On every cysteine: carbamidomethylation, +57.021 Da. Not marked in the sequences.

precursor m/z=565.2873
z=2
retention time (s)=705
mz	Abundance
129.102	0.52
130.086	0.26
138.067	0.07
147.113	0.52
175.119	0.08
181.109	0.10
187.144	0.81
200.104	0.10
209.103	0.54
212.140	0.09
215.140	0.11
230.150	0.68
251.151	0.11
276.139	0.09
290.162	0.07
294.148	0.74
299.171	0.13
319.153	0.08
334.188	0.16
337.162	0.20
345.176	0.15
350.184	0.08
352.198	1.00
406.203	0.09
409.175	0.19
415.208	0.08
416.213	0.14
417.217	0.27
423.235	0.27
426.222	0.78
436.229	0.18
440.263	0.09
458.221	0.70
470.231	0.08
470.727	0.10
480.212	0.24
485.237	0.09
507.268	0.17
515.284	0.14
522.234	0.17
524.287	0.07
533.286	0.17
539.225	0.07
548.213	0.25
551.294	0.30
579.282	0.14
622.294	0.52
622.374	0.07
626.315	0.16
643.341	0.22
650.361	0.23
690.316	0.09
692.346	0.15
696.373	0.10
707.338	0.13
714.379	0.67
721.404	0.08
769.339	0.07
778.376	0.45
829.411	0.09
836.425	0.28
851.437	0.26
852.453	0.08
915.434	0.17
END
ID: TLHAQVADM[Oxidation]K
Match probability: 99%
Alternative assignments: none in contention
Modifications: oxidation on M9 | Elemental formula: C47H80N14O16S | Monoisotopic mass: 1128.5597 Da | Error: +0.3 ppm | Share of listed intensity explained: 79% | Taxon: Homo sapiens | Neutral mass: 1128.560 Da | Residues whose order the peaks leave open: T1-L2
What each peak is:
| m/z | ion |
|---|---|
| 352.198 | b3 |
| 187.144 | a2 |
| 426.222 | y8-CH4SO²⁺ |
| 294.148 | y2 |
| 458.221 | y8²⁺ |
| 230.150 | y2-CH4SO |
| 714.379 | y7-CH4SO |
| 209.103 | HA internal |
| 129.102 | y1-H2O |
| 147.113 | y1 |
| 778.376 | y7 |
| 551.294 | b5 |
| 836.425 | b8 |
| 423.235 | b4 |
| 130.086 | y1-NH3 |
| 851.437 | y8-CH4SO |
| 480.212 | y4 |
| 650.361 | b6 |
| 643.341 | y6-CH4SO |
| 337.162 | HAQ internal |
| 409.175 | y3 |
| 436.229 | HAQV internal |
| 533.286 | b5-H2O |
| 915.434 | y8 |
| 334.188 | b3-H2O |
| 345.176 | y3-CH4SO |
| 416.213 | y4-CH4SO |
| 579.282 | y5 |
| 515.284 | y5-CH4SO |
| 707.338 | y6 |
| 299.171 | AQV internal |
| 215.140 | b2 |
| 251.151 | LH internal |
| 181.109 | HA-CO internal |
| 200.104 | AQ internal |
| 690.316 | y6-NH3 |
| 276.139 | y2-H2O |
| 721.404 | b7 |

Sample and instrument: Derived from Homo sapiens. Fragmentation was done with HCD.